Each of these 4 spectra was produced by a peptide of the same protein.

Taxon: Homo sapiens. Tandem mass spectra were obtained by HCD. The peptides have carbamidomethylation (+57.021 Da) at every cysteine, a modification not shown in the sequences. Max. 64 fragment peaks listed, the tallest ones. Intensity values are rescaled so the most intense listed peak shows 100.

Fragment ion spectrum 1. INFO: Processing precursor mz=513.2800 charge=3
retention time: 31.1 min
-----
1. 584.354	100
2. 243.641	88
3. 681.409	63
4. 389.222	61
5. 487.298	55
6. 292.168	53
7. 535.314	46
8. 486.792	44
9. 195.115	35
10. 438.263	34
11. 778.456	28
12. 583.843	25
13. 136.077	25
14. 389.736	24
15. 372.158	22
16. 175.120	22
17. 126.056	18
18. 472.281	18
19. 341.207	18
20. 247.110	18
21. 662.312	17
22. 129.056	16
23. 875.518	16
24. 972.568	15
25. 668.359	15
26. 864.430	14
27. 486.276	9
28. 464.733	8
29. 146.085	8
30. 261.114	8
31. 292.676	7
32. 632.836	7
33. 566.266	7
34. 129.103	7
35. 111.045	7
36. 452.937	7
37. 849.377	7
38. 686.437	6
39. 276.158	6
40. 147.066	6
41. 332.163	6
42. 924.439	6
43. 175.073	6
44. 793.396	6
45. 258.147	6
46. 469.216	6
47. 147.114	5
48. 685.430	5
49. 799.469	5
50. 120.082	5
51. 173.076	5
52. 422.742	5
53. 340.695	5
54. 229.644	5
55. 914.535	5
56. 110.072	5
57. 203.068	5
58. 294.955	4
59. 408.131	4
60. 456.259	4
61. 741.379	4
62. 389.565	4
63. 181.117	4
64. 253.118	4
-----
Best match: [-17.0265]-QYPPPPPPPPPSRK - confident
Annotation:
- 584.354: y5
- 681.409: y6
- 389.222: int PPPP
- 487.298: y4
- 292.168: int PPP
- 535.314: y10^2+
- 486.792: y9^2+
- 195.115: int PP
- 438.263: y8^2+
- 778.456: y7
- 583.843: y11^2+
- 136.077: Imm-Y
- 389.736: y7^2+
- 372.158: b3
- 341.207: y6^2+
- 247.110: a2
- 875.518: y8
- 972.568: y9
- 486.276: int PPPPP
- 566.266: b5
- 129.103: y1-H2O
- 469.216: b4
- 147.114: y1
- 389.565: y11^3+

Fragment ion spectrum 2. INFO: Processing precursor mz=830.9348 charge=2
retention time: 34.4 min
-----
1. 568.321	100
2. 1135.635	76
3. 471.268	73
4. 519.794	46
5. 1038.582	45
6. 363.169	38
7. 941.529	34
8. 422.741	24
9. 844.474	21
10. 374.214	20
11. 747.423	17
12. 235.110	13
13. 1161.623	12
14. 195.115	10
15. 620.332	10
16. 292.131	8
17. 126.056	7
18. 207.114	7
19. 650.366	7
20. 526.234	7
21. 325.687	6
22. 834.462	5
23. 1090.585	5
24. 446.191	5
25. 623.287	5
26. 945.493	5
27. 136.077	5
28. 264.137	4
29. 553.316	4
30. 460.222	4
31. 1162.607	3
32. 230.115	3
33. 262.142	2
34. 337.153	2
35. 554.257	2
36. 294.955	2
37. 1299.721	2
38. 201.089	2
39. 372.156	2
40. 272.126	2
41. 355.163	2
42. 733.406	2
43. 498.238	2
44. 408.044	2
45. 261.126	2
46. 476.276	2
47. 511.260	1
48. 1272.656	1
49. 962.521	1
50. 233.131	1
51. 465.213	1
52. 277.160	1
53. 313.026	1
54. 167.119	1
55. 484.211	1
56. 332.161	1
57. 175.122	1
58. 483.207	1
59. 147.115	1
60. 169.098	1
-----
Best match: AYQYPPPPPPPPPSR - confident
Annotation:
- 568.321: y11^2+
- 1135.635: y11
- 471.268: y9^2+
- 519.794: y10^2+
- 1038.582: y10
- 363.169: b3
- 941.529: y9
- 422.741: y8^2+
- 844.474: y8
- 374.214: y7^2+
- 747.423: y7
- 235.110: b2
- 195.115: int PP
- 292.131: int YQ
- 207.114: a2
- 650.366: y6
- 526.234: b4
- 623.287: b5
- 136.077: Imm-Y
- 264.137: int YQ-CO
- 553.316: y5
- 498.238: a4
- 261.126: int YP
- 233.131: int YP-CO
- 167.119: int PP-CO
- 175.122: y1

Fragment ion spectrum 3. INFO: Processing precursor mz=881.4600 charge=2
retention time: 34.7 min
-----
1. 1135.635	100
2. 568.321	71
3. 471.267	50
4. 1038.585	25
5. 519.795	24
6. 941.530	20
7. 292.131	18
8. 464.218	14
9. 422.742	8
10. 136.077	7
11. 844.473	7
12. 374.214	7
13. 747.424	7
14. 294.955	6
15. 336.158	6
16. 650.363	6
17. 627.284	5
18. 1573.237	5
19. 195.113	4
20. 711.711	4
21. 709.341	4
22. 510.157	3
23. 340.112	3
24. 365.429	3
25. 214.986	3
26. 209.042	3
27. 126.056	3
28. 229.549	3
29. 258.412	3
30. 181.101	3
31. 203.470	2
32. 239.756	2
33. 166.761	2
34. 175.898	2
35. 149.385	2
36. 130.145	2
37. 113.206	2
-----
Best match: TAYQYPPPPPPPPPSR - confident
Annotation:
- 1135.635: y11
- 568.321: y11^2+
- 471.267: y9^2+
- 1038.585: y10
- 519.795: y10^2+
- 941.530: y9
- 292.131: int YQ
- 464.218: b4
- 422.742: y8^2+
- 136.077: Imm-Y
- 844.473: y8
- 747.424: y7
- 336.158: b3
- 650.363: y6
- 627.284: b5
- 195.113: int PP

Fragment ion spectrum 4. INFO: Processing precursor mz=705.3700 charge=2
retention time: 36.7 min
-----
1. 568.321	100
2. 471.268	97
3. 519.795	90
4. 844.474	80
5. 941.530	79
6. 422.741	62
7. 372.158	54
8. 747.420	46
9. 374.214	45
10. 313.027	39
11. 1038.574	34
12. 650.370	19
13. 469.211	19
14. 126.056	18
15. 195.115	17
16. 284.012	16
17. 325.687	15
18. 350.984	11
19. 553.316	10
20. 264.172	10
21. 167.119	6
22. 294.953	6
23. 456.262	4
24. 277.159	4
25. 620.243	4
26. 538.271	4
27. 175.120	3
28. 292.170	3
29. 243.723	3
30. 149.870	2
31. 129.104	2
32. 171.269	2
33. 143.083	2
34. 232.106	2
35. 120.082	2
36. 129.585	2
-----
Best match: [-17.0265]-QYPPPPPPPPPSR - confident
Annotation:
- 568.321: y11^2+
- 471.268: y9^2+
- 519.795: y10^2+
- 844.474: y8
- 941.530: y9
- 422.741: y8^2+
- 372.158: b3
- 747.420: y7
- 374.214: y7^2+
- 1038.574: y10
- 650.370: y6
- 469.211: b4
- 195.115: int PP
- 325.687: y6^2+
- 553.316: y5
- 167.119: int PP-CO
- 456.262: y4
- 175.120: y1
- 292.170: int PPP

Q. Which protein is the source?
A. Probable ATP-dependent RNA helicase DDX17 (DDX17, Q92841).

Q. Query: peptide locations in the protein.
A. TAYQYPPPPPPPPPSR (713-728), AYQYPPPPPPPPPSR (714-728), QYPPPPPPPPPSR (716-728), QYPPPPPPPPPSRK (716-729).

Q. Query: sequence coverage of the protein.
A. The peptides cover 17 of the 729 residues, i.e. 2%.